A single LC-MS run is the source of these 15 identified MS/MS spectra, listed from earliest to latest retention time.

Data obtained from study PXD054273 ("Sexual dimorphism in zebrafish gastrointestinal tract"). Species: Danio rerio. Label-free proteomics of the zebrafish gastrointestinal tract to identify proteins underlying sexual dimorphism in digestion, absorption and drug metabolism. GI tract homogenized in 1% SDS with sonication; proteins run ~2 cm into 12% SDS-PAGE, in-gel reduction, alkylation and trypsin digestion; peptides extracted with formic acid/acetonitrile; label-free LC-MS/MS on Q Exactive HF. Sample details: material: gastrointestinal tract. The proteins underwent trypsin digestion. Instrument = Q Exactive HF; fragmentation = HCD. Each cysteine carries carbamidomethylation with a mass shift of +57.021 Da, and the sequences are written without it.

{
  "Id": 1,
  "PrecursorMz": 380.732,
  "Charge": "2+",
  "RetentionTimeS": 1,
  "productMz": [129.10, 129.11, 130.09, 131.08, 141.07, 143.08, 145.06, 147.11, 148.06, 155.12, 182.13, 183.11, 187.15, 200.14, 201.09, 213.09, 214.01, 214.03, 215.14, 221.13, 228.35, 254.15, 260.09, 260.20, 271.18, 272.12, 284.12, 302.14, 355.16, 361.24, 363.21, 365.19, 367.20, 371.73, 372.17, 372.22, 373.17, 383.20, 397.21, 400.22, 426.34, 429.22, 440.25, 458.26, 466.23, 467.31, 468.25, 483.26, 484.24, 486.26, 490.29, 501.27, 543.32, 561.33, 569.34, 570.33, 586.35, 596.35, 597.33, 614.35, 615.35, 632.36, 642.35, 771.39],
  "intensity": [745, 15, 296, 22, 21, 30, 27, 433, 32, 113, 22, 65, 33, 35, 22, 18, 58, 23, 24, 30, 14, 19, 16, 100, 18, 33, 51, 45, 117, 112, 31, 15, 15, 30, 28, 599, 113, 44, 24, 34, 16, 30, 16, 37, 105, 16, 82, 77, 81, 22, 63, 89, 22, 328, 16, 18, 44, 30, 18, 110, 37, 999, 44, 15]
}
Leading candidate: KAAETIK - 99%
Protein match: Dehydrogenase/reductase SDR family member 9 (dhrs9, Q6PBR3)
Position in protein: 92-98
Species: Danio rerio
Order not fixed by the main ion series: none
Fragment matches: y1 = 147.11, y2 = 260.20, y3 = 361.24, y4 = 490.29, y5 = 561.33, y6 = 632.36, b2 = 200.14, b3 = 271.18, b4 = 400.22, b5 = 501.27, b6 = 614.35, y1-18 = 129.10, y1-17 = 130.09, y5-18 = 543.32, b2-18 = 182.13, b2-17 = 183.11, b3-17 = 254.15, b4-17 = 383.20, b5-18 = 483.26, b5-17 = 484.24, b6-18 = 596.35, a6 = 586.35, precursor-18^2+ = 371.73, precursor-17^2+ = 372.22, int AA = 143.08, int TI-28 = 187.15, int AE = 201.09, int TI = 215.14, int AAE = 272.12, int AET-18 = 284.12, int AET = 302.14, int AAET = 373.17

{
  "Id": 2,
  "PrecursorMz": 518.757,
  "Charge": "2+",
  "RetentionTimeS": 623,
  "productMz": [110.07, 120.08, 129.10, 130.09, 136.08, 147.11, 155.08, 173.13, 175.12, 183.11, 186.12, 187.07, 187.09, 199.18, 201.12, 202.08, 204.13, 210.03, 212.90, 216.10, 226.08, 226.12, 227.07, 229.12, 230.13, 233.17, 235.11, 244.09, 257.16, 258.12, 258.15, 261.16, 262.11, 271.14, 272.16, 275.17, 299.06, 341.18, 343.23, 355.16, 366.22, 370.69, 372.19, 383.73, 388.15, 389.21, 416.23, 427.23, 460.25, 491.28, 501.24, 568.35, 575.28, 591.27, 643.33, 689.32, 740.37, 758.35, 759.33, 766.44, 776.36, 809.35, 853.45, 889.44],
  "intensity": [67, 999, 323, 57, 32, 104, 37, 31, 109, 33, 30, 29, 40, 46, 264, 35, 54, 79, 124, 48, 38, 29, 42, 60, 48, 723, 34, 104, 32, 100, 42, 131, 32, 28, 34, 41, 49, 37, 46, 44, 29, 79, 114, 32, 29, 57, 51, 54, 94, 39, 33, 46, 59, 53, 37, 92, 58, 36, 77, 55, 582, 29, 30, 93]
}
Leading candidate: FLSNDANQK - 99%
Protein match: Uncharacterized protein LOC555481 (zgc:154142, A5PKM4)
Position in protein: 1063-1071
Species: Danio rerio
Order not fixed by the main ion series: none
Fragment matches: y1 = 147.11, y2 = 275.17, y3 = 389.21, y4 = 460.25, y5 = 575.28, y6 = 689.32, y7 = 776.36, y8 = 889.44, b2 = 261.16, y1-18 = 129.10, y1-17 = 130.09, y2-18 = 257.16, y2-17 = 258.15, y3-17 = 372.19, y7-18 = 758.35, y7-17 = 759.33, a2 = 233.17, int LS-28 = 173.13, int LS-18 = 183.11, int DA = 187.07, int LS = 201.12, int SN = 202.08, int SNDA = 388.15, imm F = 120.08

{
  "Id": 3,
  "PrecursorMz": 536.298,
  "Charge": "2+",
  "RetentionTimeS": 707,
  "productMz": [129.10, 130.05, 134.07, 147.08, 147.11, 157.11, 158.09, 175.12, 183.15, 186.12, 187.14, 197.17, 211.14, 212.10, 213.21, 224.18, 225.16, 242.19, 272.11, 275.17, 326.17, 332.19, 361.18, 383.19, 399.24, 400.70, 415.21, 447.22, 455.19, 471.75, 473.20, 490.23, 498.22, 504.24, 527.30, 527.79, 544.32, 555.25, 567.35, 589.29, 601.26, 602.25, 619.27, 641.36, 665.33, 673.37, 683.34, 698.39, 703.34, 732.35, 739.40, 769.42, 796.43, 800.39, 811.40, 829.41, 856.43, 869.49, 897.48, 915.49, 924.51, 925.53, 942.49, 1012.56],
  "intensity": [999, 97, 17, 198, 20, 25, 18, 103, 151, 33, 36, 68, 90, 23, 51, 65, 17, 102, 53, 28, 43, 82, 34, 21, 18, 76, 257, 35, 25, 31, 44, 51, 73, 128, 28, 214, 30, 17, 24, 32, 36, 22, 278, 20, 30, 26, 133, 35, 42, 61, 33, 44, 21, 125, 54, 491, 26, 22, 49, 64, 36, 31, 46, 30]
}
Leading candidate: RLEELGAQR - 90%
Protein match: P450 (Cytochrome) oxidoreductase b isoform X1 (porb, A0AC58HA80)
Position in protein: 185-193
Species: Danio rerio
Order not fixed by the main ion series: L2-E3
Fragment matches: y1 = 175.12, y5 = 544.32, y6 = 673.37, y8 = 915.49, b3 = 399.24, b5 = 641.36, b6 = 698.39, b7 = 769.42, b8 = 897.48, y1-18 = 157.11, y1-17 = 158.09, a8 = 869.49, precursor-18^2+ = 527.30, precursor-17^2+ = 527.79

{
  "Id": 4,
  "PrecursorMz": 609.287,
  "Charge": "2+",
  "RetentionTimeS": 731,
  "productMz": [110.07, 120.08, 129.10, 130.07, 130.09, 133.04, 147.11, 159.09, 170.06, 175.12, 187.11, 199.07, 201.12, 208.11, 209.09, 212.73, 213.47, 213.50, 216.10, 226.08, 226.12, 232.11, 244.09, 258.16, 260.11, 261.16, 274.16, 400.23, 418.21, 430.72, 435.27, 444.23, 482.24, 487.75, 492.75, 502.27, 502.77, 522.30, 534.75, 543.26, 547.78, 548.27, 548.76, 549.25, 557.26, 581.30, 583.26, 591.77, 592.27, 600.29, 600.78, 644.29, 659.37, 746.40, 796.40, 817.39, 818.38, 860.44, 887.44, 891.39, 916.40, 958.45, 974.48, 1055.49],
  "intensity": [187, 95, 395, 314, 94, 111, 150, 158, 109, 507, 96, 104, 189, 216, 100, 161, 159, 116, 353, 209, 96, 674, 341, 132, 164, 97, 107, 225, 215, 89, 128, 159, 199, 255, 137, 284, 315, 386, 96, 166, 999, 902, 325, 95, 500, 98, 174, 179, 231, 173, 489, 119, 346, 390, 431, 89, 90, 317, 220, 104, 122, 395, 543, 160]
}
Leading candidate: NENNSHSFLR - 99%
Protein match: Sister chromatid cohesion protein PDS5 homolog A (pds5a, A1L1F4)
Position in protein: 1037-1046
Species: Danio rerio
Order not fixed by the main ion series: N1-E2, F8-L9
Fragment matches: y1 = 175.12, y3 = 435.27, y4 = 522.30, y5 = 659.37, y6 = 746.40, y7 = 860.44, y7^2+ = 430.72, y8 = 974.48, y8^2+ = 487.75, b2 = 244.09, y9-18^2+ = 543.26, b2-18 = 226.08, a2 = 216.10, precursor-18^2+ = 600.29, precursor-17^2+ = 600.78, imm H = 110.07, imm F = 120.08

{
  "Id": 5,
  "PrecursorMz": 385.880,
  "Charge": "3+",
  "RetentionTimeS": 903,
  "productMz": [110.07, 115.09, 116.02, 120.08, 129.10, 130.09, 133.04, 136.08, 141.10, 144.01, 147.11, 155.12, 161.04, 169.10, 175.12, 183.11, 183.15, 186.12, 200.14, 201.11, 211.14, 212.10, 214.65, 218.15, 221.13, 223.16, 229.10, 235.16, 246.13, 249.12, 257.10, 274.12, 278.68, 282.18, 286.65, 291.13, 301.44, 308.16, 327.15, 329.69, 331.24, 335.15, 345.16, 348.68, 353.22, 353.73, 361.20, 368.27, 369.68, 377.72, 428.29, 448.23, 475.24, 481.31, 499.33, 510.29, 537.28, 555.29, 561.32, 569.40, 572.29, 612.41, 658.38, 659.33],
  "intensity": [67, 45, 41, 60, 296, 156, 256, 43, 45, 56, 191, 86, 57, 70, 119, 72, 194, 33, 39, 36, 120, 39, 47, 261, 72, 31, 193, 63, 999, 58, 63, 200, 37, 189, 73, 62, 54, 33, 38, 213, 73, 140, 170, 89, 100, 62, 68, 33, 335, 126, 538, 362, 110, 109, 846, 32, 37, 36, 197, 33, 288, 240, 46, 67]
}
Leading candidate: TGKPISPNWR - 90%
Protein match: Lysophosphatidic acid receptor 2a (lpar2a, F1QFF1)
Position in protein: 20-29
Species: Danio rerio
Order not fixed by the main ion series: T1-I5
Fragment matches: y1 = 175.12, y2 = 361.20, y3 = 475.24, y4 = 572.29, y4^2+ = 286.65, y5 = 659.33

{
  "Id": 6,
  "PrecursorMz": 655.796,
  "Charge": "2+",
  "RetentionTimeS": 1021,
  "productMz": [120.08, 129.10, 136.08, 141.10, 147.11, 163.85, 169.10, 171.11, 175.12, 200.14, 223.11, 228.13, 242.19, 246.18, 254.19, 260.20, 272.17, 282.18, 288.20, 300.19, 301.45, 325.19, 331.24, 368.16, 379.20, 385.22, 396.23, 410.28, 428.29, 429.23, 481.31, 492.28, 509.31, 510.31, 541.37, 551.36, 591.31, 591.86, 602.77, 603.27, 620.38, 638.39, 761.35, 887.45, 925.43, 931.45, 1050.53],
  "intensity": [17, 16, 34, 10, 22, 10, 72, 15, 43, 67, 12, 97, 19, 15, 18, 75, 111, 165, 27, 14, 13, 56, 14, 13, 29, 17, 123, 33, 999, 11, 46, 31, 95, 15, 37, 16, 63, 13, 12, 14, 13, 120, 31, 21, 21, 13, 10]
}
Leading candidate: YSEGLSAESDPR - 90%
Protein match: Glutathione hydrolase (ggt1b, F8W5P0)
Position in protein: 555-566
Species: Danio rerio
Order not fixed by the main ion series: Y1-E3, G4-L5, S6-A7, E8-D10
Fragment matches: y1 = 175.12, y2 = 272.17, y5 = 603.27, y7 = 761.35, y9 = 931.45, a2 = 223.11, imm Y = 136.08

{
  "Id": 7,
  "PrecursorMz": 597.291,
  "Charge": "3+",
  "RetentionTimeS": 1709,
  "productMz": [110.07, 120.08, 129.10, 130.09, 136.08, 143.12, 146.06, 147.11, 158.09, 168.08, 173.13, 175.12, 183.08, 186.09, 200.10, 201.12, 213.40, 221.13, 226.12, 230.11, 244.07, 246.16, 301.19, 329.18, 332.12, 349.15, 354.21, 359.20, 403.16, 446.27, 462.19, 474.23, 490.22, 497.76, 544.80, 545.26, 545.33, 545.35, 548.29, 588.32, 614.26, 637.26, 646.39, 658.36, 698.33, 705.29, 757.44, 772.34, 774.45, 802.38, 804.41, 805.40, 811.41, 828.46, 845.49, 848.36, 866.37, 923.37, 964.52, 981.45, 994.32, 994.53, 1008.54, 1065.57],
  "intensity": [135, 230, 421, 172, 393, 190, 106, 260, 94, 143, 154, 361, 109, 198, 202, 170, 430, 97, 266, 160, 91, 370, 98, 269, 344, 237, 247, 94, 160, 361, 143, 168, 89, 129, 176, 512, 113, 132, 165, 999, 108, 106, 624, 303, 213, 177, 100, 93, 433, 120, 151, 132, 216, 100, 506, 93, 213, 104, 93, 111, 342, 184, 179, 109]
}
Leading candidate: LM[Oxidation]HQTALLGTAM[Oxidation]EDAR - 90%
Protein match: thioredoxin-disulfide reductase (NADPH) (txnrd3, A0A8M1PCD1)
Position in protein: 172-187
Species: Danio rerio
Order not fixed by the main ion series: L1-A6, G9-A11, E13-D14
Fragment matches: y1 = 175.12, y2 = 246.16, y4 = 490.22, y5 = 637.26, y8 = 866.37, b6 = 698.33, b7 = 811.41, y1-17 = 158.09, y8-18 = 848.36, imm H = 110.07
Further peaks fit a co-eluting peptide: QGYAQTVSLAR, charge 2, m/z 597.32; its peaks: b2 = 186.09, b3 = 349.15, y4 = 446.27, y6 = 646.39, y7 = 774.45, y8 = 845.49, y9 = 1008.54, y10 = 1065.57

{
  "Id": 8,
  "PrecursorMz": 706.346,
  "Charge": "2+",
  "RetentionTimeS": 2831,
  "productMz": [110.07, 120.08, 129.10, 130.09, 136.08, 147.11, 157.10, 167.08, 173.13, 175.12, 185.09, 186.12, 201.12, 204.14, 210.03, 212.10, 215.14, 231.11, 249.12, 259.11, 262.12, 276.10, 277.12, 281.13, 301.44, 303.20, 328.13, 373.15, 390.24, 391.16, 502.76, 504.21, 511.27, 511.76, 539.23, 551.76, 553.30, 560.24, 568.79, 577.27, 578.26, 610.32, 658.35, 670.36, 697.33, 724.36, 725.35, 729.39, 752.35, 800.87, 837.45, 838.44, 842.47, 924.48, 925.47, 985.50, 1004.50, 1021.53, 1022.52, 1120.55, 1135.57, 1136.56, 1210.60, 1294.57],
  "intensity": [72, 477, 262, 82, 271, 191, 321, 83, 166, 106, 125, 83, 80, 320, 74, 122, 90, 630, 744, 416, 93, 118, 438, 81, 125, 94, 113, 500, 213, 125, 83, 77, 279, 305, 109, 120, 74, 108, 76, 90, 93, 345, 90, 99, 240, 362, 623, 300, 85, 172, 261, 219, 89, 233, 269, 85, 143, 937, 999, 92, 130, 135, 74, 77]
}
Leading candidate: EFNPSINGYSVGK - 99%
Protein match: Phospholipase B1, membrane-associated isoform X1 (plb1, A0AC58HRP9)
Position in protein: 392-404
Species: Danio rerio
Order not fixed by the main ion series: E1-F2
Fragment matches: y1 = 147.11, y2 = 204.14, y3 = 303.20, y4 = 390.24, y5 = 553.30, y6 = 610.32, y7 = 724.36, y8 = 837.45, y9 = 924.48, y10 = 1021.53, y10^2+ = 511.27, y11 = 1135.57, b2 = 277.12, b3 = 391.16, y1-18 = 129.10, y1-17 = 130.09, y2-18 = 186.12, y10-17 = 1004.50, y10-17^2+ = 502.76, b2-18 = 259.11, b3-18 = 373.15, a2 = 249.12, precursor-18^2+ = 697.33, int VG = 157.10, int PS-18 = 167.08, int SI-28 = 173.13, int PS = 185.09, int SI = 201.12, int NP = 212.10, int FN = 262.12, imm F = 120.08, imm Y = 136.08

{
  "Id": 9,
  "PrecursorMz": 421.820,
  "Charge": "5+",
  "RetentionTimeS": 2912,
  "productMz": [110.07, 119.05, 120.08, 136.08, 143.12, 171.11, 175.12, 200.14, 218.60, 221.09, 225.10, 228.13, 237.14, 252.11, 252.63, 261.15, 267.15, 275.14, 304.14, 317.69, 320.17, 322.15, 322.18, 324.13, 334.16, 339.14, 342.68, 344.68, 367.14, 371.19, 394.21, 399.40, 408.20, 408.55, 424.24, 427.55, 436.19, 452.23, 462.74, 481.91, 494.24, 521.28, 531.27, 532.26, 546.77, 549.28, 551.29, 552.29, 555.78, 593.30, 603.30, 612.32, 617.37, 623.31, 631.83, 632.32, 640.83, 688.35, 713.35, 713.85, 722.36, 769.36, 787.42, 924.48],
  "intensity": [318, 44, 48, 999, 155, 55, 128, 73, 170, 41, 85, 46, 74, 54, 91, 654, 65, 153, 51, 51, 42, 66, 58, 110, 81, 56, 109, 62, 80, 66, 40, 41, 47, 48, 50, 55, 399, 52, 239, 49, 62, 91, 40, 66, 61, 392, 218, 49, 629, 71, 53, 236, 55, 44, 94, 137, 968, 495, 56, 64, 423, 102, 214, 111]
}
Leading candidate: LPSHNIYGLGEHVHQTFR - 99%
Protein match: Sucrase-isomaltase, intestinal (si, A0AC58HWA7)
Position in protein: 221-238
Species: Danio rerio
Order not fixed by the main ion series: L1-P2, H4-N5, G10-E11, Q15-T16
Fragment matches: y1 = 175.12, y2 = 322.18, y4 = 551.29, y5 = 688.35, y5^2+ = 344.68, y6 = 787.42, y6^2+ = 394.21, y7 = 924.48, y7^2+ = 462.74, y9^2+ = 555.78, y10^2+ = 612.32, y10^3+ = 408.55, y11^2+ = 640.83, y11^3+ = 427.55, y12^2+ = 722.36, y12^3+ = 481.91, y15^3+ = 603.30, y16^3+ = 632.32, b5 = 549.28, b5^2+ = 275.14, y4-18^2+ = 267.15, y9-18^2+ = 546.77, y11-18^2+ = 631.83, y12-18^2+ = 713.35, y12-17^2+ = 713.85, b5-18 = 531.27, b5-17 = 532.26, a5 = 521.28, int GL-28 = 143.12, int GL = 171.11, int NI-28 = 200.14, int YG = 221.09, int SH = 225.10, int NI = 228.13, int HV = 237.14, int HN = 252.11, int PSH-18 = 304.14, int PSH = 322.15, int GEH = 324.13, int SHN = 339.14, int PSHN = 436.19, int SHNI = 452.23, imm H = 110.07, imm F = 120.08, imm Y = 136.08

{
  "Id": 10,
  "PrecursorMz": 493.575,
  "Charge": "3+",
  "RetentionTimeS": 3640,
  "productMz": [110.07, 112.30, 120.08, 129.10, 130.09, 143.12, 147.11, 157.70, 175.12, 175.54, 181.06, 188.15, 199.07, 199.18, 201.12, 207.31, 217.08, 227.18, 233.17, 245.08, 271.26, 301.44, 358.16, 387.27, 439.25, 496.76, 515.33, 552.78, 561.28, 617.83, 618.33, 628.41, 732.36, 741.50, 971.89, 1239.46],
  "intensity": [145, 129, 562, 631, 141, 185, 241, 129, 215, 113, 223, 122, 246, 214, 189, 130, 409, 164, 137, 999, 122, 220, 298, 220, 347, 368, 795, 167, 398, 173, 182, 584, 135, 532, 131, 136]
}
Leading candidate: EDLEDLREAFNK - 90%
Protein match: Plastin-1 isoform X1 (pls1, A0AC58GG63)
Position in protein: 48-59
Species: Danio rerio
Order not fixed by the main ion series: E1-D2, L6-N11
Fragment matches: y1 = 147.11, y7^2+ = 439.25, y8^2+ = 496.76, y9^2+ = 561.28, y10^2+ = 617.83, b2 = 245.08, b3 = 358.16, y1-18 = 129.10, y1-17 = 130.09, a2 = 217.08, imm F = 120.08, y10^2+ isotope = 618.33

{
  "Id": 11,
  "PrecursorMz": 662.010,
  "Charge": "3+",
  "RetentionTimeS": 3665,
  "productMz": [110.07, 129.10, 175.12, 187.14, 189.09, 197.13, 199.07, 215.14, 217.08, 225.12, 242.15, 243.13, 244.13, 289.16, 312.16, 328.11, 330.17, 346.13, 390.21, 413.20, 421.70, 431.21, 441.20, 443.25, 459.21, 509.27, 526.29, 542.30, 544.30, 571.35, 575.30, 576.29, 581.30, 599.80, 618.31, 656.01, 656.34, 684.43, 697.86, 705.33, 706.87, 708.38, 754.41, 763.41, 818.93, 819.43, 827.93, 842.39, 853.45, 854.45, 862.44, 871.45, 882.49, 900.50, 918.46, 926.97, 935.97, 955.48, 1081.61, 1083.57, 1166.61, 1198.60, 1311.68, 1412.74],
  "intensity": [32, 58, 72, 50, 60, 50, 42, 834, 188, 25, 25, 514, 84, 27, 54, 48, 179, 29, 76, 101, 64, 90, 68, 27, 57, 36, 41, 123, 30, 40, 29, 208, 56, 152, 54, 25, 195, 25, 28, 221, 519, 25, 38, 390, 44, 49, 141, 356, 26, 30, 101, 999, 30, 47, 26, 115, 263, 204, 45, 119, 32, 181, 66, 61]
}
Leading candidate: LESELTIDKLHEWTNR - 99%
Protein match: Leukocyte elastase inhibitor isoform X1 (serpinb1, A0AC58I2K6)
Position in protein: 246-261
Species: Danio rerio
Order not fixed by the main ion series: none
Fragment matches: y1 = 175.12, y2 = 289.16, y3 = 390.21, y4 = 576.29, y5 = 705.33, y6 = 842.39, y6^2+ = 421.70, y7 = 955.48, y8 = 1083.57, y9 = 1198.60, y9^2+ = 599.80, y10 = 1311.68, y10^2+ = 656.34, y11 = 1412.74, y11^2+ = 706.87, y12^2+ = 763.41, y13^2+ = 827.93, y14^2+ = 871.45, y14^3+ = 581.30, y15^2+ = 935.97, b2 = 243.13, b3 = 330.17, b4 = 459.21, y11-18^2+ = 697.86, y12-18^2+ = 754.41, y13-18^2+ = 818.93, y14-18^2+ = 862.44, y15-18^2+ = 926.97, b2-18 = 225.12, b3-18 = 312.16, b4-18 = 441.20, a2 = 215.14, a4 = 431.21, precursor-18^3+ = 656.01, int ES-28 = 189.09, int ES-18 = 199.07, int ES = 217.08, int ESE-18 = 328.11, int ESE = 346.13, int LTID = 443.25, imm H = 110.07, y13-18^2+ isotope = 819.43

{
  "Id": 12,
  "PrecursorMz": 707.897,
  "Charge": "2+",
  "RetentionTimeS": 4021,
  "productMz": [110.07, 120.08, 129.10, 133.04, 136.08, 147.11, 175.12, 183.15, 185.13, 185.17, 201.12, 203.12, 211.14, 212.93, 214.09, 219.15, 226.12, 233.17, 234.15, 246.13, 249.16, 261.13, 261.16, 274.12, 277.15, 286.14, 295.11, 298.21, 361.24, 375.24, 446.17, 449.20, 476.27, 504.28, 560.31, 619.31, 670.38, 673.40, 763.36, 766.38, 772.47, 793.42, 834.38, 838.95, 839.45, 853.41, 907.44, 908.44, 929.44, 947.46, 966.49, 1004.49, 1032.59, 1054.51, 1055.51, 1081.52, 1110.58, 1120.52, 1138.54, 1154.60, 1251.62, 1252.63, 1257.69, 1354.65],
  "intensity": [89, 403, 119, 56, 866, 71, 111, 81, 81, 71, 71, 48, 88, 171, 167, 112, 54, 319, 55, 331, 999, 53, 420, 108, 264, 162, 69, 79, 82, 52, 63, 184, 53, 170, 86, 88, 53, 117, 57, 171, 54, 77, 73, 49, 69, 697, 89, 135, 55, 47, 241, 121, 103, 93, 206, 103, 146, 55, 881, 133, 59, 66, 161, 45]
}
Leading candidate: ALLLGLACNSNLR - 90%
Protein match: F-actin-uncapping protein LRRC16A isoform X1 (carmil1, A0AC58HZI8)
Position in protein: 437-449
Species: Danio rerio
Order not fixed by the main ion series: A1-L2, C8-L12
Fragment matches: y1 = 175.12, y6 = 763.36, y7 = 834.38, y8 = 947.46, y9 = 1004.49, b2 = 185.13, b3 = 298.21, b11-17 = 1110.58, imm C(cam) = 133.04
Further peaks fit a co-eluting peptide: YLGDISFDESIR, charge 2, m/z 707.84; its peaks: b2 = 277.15, b4 = 449.20, y4 = 504.28, y5 = 619.31, y6 = 766.38, y7 = 853.41, y8 = 966.49, y9 = 1081.52, y10 = 1138.54, y11 = 1251.62

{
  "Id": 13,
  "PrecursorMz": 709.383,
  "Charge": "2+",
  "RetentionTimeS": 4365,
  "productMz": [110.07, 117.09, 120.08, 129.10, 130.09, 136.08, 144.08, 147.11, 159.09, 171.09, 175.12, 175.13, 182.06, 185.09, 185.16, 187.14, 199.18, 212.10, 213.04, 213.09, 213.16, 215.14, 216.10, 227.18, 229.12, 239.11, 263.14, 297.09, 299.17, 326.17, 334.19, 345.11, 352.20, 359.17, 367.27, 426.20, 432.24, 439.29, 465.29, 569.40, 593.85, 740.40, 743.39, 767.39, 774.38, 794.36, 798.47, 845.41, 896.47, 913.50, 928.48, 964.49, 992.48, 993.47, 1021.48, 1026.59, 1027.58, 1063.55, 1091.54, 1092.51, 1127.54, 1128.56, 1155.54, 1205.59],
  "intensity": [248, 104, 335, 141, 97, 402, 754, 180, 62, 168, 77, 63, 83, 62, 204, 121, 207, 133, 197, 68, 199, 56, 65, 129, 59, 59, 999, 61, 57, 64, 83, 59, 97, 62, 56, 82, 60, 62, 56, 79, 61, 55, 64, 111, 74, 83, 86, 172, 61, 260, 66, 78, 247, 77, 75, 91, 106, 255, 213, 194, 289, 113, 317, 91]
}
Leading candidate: VILANLEAMAMNK - 90%
Protein match: Beta-hexosaminidase (hexb, A0A8M2BJ34)
Position in protein: 200-212
Species: Danio rerio
Order not fixed by the main ion series: V1-I2, N5-L6, E7-N12
Fragment matches: y1 = 147.11, y7 = 794.36, y9 = 1021.48, y10 = 1092.51, y11 = 1205.59, b2 = 213.16, y1-18 = 129.10, y1-17 = 130.09, a2 = 185.16

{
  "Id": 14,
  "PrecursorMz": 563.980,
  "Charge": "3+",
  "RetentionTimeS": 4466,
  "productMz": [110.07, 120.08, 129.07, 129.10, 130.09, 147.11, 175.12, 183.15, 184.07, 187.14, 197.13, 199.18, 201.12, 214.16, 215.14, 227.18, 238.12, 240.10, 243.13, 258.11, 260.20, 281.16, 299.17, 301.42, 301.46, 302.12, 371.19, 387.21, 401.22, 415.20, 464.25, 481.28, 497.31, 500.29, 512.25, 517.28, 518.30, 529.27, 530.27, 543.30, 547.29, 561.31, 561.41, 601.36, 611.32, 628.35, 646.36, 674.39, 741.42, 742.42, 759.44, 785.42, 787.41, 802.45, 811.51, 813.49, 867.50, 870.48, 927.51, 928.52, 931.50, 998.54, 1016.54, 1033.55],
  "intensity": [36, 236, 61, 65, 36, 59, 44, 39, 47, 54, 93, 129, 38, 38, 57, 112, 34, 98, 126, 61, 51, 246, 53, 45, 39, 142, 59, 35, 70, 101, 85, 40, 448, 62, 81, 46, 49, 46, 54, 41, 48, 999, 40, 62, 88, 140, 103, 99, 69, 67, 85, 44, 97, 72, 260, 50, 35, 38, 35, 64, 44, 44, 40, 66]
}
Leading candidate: QGLFTVLEQIPGM[Oxidation]IK - 99%
Protein match: Phospholipase B-like (plbd2, A2RV19)
Position in protein: 355-369
Species: Danio rerio
Order not fixed by the main ion series: Q1-L3, F4-T5, G12-M13
Fragment matches: y1 = 147.11, y2 = 260.20, y4 = 464.25, y5 = 561.31, y5^2+ = 281.16, y6 = 674.39, y7 = 802.45, y8 = 931.50, b3 = 299.17, b5 = 547.29, b6 = 646.36, b7 = 759.44, b9 = 1016.54, y1-18 = 129.10, y1-17 = 130.09, y5-64 = 497.31, y7-17 = 785.42, b5-18 = 529.27, b6-18 = 628.35, b7-18 = 741.42, b7-17 = 742.42, b8-18 = 870.48, b9-18 = 998.54, int TV = 201.12, int LE-28 = 215.14, int EQ-18 = 240.10, int LE = 243.13, int EQ = 258.11, int PGM[Oxidation] = 302.12, int LEQ = 371.19, int IPGM[Oxidation] = 415.20, imm F = 120.08

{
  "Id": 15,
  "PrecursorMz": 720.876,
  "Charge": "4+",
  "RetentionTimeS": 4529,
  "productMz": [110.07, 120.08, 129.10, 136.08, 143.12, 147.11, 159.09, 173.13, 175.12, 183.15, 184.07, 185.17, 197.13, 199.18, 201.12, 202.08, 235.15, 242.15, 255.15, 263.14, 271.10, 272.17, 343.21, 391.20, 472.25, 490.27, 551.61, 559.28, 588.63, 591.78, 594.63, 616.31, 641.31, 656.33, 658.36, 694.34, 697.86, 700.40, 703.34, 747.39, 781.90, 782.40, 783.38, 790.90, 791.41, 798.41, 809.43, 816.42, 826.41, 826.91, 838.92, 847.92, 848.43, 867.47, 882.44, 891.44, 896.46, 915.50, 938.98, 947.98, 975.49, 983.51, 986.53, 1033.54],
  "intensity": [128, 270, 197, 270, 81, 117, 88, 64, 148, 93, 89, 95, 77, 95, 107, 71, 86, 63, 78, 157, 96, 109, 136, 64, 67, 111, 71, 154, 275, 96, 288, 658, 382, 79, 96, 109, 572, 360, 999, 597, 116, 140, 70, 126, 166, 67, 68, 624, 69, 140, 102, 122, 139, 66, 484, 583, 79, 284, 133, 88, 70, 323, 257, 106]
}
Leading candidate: RLATGWAHCEVLVSNSLAVLSGSEAPR - 99%
Protein match: Alpha-mannosidase (man2b1, A0A8M2BH83)
Position in protein: 445-471
Species: Danio rerio
Order not fixed by the main ion series: R1-E10
Fragment matches: y1 = 175.12, y2 = 272.17, y3 = 343.21, y4 = 472.25, y5 = 559.28, y6 = 616.31, y7 = 703.34, y8 = 816.42, y9 = 915.50, y10 = 986.53, b10^2+ = 591.78, b11^2+ = 641.31, b12^2+ = 697.86, b13^2+ = 747.39, b14^2+ = 790.90, b15^2+ = 847.92, b16^2+ = 891.44, b16^3+ = 594.63, b17^2+ = 947.98, b18^2+ = 983.51, y2-17 = 255.15, y8-18 = 798.41, b14-18^2+ = 781.90, b15-18^2+ = 838.92, b16-18^2+ = 882.44, b17-18^2+ = 938.98, int SL-28 = 173.13, int SN-18 = 184.07, int SL = 201.12, int SN = 202.08, imm H = 110.07, imm W = 159.09, b14-18^2+ isotope = 782.40, b14^2+ isotope = 791.41, b15^2+ isotope = 848.43